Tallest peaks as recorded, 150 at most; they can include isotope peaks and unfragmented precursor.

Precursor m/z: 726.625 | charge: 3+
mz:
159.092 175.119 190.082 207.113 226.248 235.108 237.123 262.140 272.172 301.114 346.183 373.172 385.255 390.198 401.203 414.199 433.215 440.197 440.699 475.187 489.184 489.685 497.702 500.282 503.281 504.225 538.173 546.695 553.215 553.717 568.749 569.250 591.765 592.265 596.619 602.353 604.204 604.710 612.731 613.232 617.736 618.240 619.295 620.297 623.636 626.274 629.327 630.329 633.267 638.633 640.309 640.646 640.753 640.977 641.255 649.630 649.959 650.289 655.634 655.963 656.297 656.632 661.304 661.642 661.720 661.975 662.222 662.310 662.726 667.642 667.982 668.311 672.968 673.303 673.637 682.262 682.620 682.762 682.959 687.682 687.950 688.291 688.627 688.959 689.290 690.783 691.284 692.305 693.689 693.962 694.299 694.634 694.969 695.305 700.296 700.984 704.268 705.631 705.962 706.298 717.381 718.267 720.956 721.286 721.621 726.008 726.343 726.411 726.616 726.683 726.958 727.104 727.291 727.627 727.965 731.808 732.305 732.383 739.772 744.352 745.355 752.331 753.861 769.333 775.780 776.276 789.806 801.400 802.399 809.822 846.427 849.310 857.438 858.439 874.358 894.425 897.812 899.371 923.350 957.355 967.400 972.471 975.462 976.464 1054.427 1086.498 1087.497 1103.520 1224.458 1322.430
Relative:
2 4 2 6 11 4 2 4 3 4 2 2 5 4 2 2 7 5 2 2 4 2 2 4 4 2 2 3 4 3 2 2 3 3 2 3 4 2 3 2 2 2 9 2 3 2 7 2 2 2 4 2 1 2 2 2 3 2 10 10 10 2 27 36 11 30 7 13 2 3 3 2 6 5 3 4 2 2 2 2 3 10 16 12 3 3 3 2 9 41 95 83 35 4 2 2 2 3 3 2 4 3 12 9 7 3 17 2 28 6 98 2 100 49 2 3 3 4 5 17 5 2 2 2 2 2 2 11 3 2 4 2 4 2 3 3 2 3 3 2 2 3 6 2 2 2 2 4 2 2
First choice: S[Phospho]GS[Phospho]HRDFQQEEDVIQDK
Probability: 99%
Mods: phosphorylation on S1 and phosphorylation on S3 | Explained intensity: 28% | Order not fixed by the main ion series: S1-Q8, D16-K17
Explained peaks:
694.299: precursor-H3PO4³⁺ isotope
694.634: precursor-H3PO4³⁺ 2nd isotope
693.962: precursor-H3PO4³⁺
694.969: precursor-H3PO4³⁺ 3rd isotope
975.462: y8
739.772: b12-H3PO4²⁺
1103.520: y9
846.427: y7
262.140: y2
503.281: y4
390.198: y3
553.215: b9-H3PO4²⁺
489.184: b8-H3PO4²⁺
682.262: b11-H3PO4²⁺
717.381: y6
602.353: y5
553.717: b9-H3PO4²⁺ isotope
976.464: y8 isotope
617.736: b10-H3PO4²⁺
373.172: y3-NH3
1086.498: y9-NH3
489.685: b8-H3PO4²⁺ isotope
538.173: b8²⁺
849.310: b7-H3PO4
1087.497: y9-NH3 isotope
618.240: b10-H3PO4²⁺ isotope
682.762: b11-H3PO4²⁺ isotope

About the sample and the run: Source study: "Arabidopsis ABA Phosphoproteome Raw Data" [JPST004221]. The sample was obtained from Arabidopsis thaliana. Recorded for this sample: strain: Col-0; genotype: wild type; material: root; treatment: abscisic acid (ABA); dose: 50 µM; time: 0 min; extract: phosphopeptide enrichment (HAMMOC). Digestion: trypsin. Instrument and fragmentation method: Q Exactive, HCD.